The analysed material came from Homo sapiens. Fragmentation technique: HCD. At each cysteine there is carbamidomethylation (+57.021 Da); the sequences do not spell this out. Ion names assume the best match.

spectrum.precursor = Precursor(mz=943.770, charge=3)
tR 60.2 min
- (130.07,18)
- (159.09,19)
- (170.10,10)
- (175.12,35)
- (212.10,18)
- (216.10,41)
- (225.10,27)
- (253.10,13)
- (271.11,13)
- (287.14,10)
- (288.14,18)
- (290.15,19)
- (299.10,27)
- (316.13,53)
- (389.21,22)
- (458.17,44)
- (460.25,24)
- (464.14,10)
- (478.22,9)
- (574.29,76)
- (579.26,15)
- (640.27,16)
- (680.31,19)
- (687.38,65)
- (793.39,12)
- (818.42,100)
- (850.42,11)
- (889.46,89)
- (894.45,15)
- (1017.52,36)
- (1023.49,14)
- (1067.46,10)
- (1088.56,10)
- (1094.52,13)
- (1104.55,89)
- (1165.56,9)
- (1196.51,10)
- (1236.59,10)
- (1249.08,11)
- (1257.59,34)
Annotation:
175.12,y1 +R
290.15,y2 +D
389.21,y3 +V
460.25,y4 +A
574.29,y5 +N
687.38,y6 +L
818.42,y7 +M
889.46,y8 +A
1017.52,y9 +Q
1104.55,y10 +S
1257.59,y22²⁺
316.13,b2 +WE
1249.08,y22-NH3²⁺
288.14,a2
212.10,int PN
287.14,int SQA
458.17,int PNMD
159.09,imm(W)
Putative peptide: WEPNMDPDHLFETISQAMLNAVDR
Assignment confidence: 90%
Elemental formula: C123H185N33O40S2
Bonds covered: 11 of 23
Order taken from the database: W1-E2, P3-I14